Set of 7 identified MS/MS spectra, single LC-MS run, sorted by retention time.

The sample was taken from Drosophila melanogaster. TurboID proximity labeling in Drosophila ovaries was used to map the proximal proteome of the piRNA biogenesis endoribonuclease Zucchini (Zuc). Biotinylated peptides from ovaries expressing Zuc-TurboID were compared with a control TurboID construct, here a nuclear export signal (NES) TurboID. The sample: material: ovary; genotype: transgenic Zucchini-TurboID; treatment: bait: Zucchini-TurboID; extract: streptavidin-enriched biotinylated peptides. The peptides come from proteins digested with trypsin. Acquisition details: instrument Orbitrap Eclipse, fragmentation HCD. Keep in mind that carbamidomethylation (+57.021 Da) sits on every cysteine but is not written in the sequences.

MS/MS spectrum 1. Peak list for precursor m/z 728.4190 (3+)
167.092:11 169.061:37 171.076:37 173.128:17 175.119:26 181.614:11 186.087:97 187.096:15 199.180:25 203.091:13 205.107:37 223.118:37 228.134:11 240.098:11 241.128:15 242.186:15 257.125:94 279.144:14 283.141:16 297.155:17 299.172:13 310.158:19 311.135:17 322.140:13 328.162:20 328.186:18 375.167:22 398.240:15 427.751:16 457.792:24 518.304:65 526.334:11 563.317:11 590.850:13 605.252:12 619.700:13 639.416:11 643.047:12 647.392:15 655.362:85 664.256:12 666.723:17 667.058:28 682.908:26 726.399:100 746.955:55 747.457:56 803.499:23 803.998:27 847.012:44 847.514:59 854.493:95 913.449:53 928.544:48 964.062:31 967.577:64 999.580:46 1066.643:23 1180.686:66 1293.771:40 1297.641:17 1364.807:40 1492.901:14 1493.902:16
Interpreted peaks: b2-NH3+ (169.061), y1+ (175.119), b2+ (186.087), internal-IN (228.134), b3-NH3+ (240.098), internal-IK (242.186), b3+ (257.125), internal-AIN (299.172), b4-NH3+ (311.135), internal-AYS (322.140), b4+ (328.162), y6++ (328.186), internal-AINV (398.240), y8++ (427.751), y5+ (518.304), y11++ (590.850), y18+++ (643.047), y12++ (647.392), y6+ (655.362), y19+++ (666.723), y19+++ M+1 (667.058), y13++ (682.908), y7+ (726.399), y14++ (746.955), y14++ M+1 (747.457), y15++ (803.499), y15++ M+1 (803.998), y16++ (847.012), y16++ M+1 (847.514), y8+ (854.493), y17++ (928.544), y18++ (964.062), y9+ (967.577), y19++ (999.580), y10+ (1066.643), y11+ (1180.686), y12+ (1293.771), y13+ (1364.807), y14+ (1492.901), y14+ M+1 (1493.902)
Rank 1: GQAAYSIKAINVLKAHGKSAR (99%)
Calculated monoisotopic mass: 2182.2335 Da
Precursor error: +0.8 ppm
Share of listed intensity explained: 76%
Observed mass: 2182.235 Da

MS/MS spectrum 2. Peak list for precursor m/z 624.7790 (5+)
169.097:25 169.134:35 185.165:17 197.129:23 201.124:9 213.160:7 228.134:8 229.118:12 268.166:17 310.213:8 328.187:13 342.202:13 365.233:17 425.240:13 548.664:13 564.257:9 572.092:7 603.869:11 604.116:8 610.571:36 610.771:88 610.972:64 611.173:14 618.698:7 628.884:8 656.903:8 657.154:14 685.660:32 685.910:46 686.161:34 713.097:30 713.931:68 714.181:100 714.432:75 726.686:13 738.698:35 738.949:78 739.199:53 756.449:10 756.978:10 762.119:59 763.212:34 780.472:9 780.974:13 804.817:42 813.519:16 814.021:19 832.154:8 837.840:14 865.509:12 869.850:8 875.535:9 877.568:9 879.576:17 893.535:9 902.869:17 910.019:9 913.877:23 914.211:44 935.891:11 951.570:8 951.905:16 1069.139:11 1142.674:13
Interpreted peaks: b2+ (169.097), b3+ (268.166), y27^5 (610.571), y27^5 M+1 (610.771), y27^5 M+2 (610.972), y27^5 M+3 (611.173), y19+++ (713.097), y14++ (756.978), y20+++ (762.119), y21+++ (804.817), y15++ (813.519), y15++ M+1 (814.021), y22+++ (837.840), y23+++ (875.535), y16++ (877.568), y8+ (879.576), y24+++ (913.877), y24+++ M+1 (914.211), y25+++ (951.570), y25+++ M+1 (951.905), y19++ (1069.139), y20++ (1142.674)
Rank 1: APVIDLVKFGYYKLLGRGHLPARPVIVK (90%)
Calculated monoisotopic mass: 3118.8536 Da
Precursor error: +1.6 ppm
Share of listed intensity explained: 38%
Observed mass: 3118.859 Da

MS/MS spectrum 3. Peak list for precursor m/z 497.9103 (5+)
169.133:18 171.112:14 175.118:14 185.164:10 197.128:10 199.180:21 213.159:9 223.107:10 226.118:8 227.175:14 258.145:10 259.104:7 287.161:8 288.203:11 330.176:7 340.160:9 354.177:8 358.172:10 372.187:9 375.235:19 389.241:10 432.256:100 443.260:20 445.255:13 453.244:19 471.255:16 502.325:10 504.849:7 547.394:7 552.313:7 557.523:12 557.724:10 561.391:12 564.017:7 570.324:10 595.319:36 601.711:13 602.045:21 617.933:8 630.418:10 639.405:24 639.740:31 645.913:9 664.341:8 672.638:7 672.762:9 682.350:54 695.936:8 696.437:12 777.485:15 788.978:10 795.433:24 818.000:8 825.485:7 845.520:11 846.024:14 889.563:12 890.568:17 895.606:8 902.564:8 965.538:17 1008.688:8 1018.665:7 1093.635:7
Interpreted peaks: b2+ (171.112), y1+ (175.118), internal-VL-CO (185.164), internal-LL-CO (199.180), internal-VL (213.159), internal-LL (227.175), b3+ (258.145), internal-GSGG (259.104), y2+ (288.203), b5-H2O+ (354.177), b5+ (372.187), y3+ (375.235), y4+ (432.256), a6+ (443.260), b6-H2O+ (453.244), b6+ (471.255), b7-H2O+ (552.313), y15+++ (564.017), b7+ (570.324), y5+ (595.319), y16+++ (601.711), y16+++ M+1 (602.045), y17+++ (639.405), y17+++ M+1 (639.740), y6-H2O+ (664.341), y6+ (682.350), y14++ (788.978), y7+ (795.433), y15++ (845.520), y15++ M+1 (846.024), y9+ (965.538), y10+ (1093.635)
Rank 1: LGSGGVVLLLNKKLKGIISYGSIR (99%)
Calculated monoisotopic mass: 2484.5156 Da
Precursor error: -0.2 ppm
Share of listed intensity explained: 66%
Observed mass: 2484.515 Da
Another precursor seems to contribute: VPPPIHQFSQTLDKTTAVKLFKLLEK (6+, m/z 497.29): b2+ (197.128), y3+ (389.241), y4+ (502.325), y5+ (630.418), y6+ (777.485), y7+ (890.568), y8+ (1018.665)

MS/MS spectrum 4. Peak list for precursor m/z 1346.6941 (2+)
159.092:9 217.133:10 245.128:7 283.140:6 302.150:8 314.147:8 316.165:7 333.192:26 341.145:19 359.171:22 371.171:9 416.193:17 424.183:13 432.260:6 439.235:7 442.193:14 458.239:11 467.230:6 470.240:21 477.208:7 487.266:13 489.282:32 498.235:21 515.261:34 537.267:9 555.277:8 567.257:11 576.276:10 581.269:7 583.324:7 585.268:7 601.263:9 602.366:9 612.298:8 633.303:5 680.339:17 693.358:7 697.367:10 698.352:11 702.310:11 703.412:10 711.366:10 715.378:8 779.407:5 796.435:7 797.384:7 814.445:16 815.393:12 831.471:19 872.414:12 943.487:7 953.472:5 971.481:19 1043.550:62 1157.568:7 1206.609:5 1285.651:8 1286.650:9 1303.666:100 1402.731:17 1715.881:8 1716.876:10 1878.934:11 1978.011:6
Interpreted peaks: immonium W (159.092), internal-PF-CO (217.133), internal-PF (245.128), b3+ (302.150), internal-GQQ (314.147), y2-NH3+ (316.165), y2+ (333.192), internal-PDQ (341.145), internal-PFN (359.171), b4+ (416.193), y3+ (432.260), internal-PDQT (442.193), internal-PFNV (458.239), internal-YGQQ (477.208), a5+ (487.266), y4+ (489.282), b5-NH3+ (498.235), b5+ (515.261), internal-PDQTI (555.277), b6-NH3+ (585.268), internal-PYPDQ (601.263), y5+ (602.366), internal-PDQTIG (612.298), y12-NH3++ (693.358), b7-H2O+ (697.367), b7-NH3+ (698.352), internal-PYPDQT (702.310), y6+ (703.412), b7+ (715.378), b8-H2O+ (796.435), b8+ (814.445), y7+ (831.471), y9+ (1043.550), y10+ (1206.609), y11-H2O+ (1285.651), y11-NH3+ (1286.650), y11+ (1303.666), y12+ (1402.731), y15+ (1715.881), y15+ M+1 (1716.876), y16+ (1878.934), y17+ (1978.011)
Rank 1: GPFNVSIVYGQQVPYPDQTIGVWK (99%)
Calculated monoisotopic mass: 2691.3697 Da
Precursor error: +1.5 ppm
Share of listed intensity explained: 75%
Observed mass: 2691.374 Da

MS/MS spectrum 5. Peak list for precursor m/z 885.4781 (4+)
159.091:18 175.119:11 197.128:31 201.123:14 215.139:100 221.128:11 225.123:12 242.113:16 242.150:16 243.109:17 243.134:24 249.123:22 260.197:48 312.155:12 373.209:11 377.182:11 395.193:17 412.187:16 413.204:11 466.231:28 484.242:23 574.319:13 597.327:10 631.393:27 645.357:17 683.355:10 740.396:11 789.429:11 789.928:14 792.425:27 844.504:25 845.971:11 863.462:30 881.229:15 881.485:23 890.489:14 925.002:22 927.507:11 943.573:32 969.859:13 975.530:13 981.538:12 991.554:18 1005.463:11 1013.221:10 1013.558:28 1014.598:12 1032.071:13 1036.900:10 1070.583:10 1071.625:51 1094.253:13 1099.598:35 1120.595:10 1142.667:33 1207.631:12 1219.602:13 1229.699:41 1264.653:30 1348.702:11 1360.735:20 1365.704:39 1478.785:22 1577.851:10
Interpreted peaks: internal-LS (201.123), a2+ (215.139), b2-H2O+ (225.123), internal-LQ (242.150), b2+ (243.134), y2+ (260.197), b3-H2O+ (312.155), internal-LSTA (373.209), b4-H2O+ (413.204), b5-H2O+ (484.242), y6+ (574.319), b6-H2O+ (597.327), y7+ (645.357), y14++ (683.355), y16++ (789.429), y16++ M+1 (789.928), y8+ (792.425), y17++ (845.971), y9+ (863.462), p-NH3++++ (881.229), y18++ (881.485), y28+++ (975.530), b18++ (981.538), y10+ (991.554), y29+++ (1013.221), y29+++ M+1 (1013.558), y21++ (1032.071), y30+++ (1036.900), y31+++ (1070.583), y32+++ (1099.598), y11+ (1120.595), y12+ (1207.631), y13+ (1264.653), y14+ (1365.704), y15+ (1478.785), y16+ (1577.851)
Rank 1: ELSTALQQFSKDKTISAIVLTGSEKAFAAGADIK (99%)
Calculated monoisotopic mass: 3537.8930 Da
Precursor error: -2.7 ppm
Share of listed intensity explained: 57%
Observed mass: 3537.883 Da
Another precursor seems to contribute: TFYMSAGAVNVPIVFR (2+, m/z 886.46): y1+ (175.119), b2+ (249.123), b3+ (412.187), y5+ (631.393), y7+ (844.504), y8+ (943.573), y10+ (1071.625), y11+ (1142.667), y12+ (1229.699), y13+ (1360.735)

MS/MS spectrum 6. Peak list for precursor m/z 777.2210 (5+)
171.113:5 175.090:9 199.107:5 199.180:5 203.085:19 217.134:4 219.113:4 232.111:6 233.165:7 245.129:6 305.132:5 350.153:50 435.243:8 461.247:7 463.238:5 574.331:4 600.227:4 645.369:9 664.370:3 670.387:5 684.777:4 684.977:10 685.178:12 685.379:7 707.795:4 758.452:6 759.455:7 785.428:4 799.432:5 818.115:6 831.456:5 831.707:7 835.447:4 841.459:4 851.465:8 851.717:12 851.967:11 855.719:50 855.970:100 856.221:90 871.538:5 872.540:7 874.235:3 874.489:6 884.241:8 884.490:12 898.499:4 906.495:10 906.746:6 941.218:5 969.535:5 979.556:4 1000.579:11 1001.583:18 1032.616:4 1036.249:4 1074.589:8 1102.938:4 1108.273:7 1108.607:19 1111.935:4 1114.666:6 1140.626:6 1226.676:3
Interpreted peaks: a2+ (175.090), b2+ (203.085), b3+ (350.153), a4+ (435.243), b4+ (463.238), y6+ (670.387), y7+ (799.432), y8+ (898.499), y9+ (969.535), y29+++ (1036.249), y30+++ (1074.589), y31+++ (1108.273), y31+++ M+1 (1108.607), y32+++ (1140.626)
Rank 1: MAFLPTDGNDAQSSKKQLILARSVLEVAVEHSVLSK (90%)
Calculated monoisotopic mass: 3881.0721 Da
Precursor error: -0.9 ppm
Share of listed intensity explained: 22%
Observed mass: 3881.069 Da

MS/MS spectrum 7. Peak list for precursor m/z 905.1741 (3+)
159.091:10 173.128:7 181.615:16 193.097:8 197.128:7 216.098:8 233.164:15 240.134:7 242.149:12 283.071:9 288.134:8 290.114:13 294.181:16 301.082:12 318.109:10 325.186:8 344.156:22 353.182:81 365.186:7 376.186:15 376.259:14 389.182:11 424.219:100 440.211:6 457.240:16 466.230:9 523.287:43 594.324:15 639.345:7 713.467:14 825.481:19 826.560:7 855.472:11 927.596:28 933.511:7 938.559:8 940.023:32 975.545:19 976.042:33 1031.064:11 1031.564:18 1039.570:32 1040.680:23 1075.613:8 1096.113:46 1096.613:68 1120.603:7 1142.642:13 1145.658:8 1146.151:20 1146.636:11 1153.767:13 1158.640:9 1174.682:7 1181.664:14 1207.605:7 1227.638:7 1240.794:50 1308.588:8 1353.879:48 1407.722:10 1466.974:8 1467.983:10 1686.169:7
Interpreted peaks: a2+ (197.128), internal-AGI (242.149), y2+ (294.181), a3+ (325.186), b3+ (353.182), b4+ (424.219), y4+ (466.230), b5+ (523.287), y5+ (594.324), y16++ (940.023), y17++ (975.545), y17++ M+1 (976.042), y18-NH3++ (1031.064), y18-NH3++ M+1 (1031.564), y18++ (1039.570), y19++ (1096.113), y19++ M+1 (1096.613), y20++ (1145.658), y20++ M+1 (1146.151)
Rank 1: [Gln->pyro-Glu]-QIQAVIQAGIFQQLRTVLEKGDFK (90%)
Calculated monoisotopic mass: 2712.4963 Da
Precursor error: +1.5 ppm
Share of listed intensity explained: 50%
Observed mass: 2712.500 Da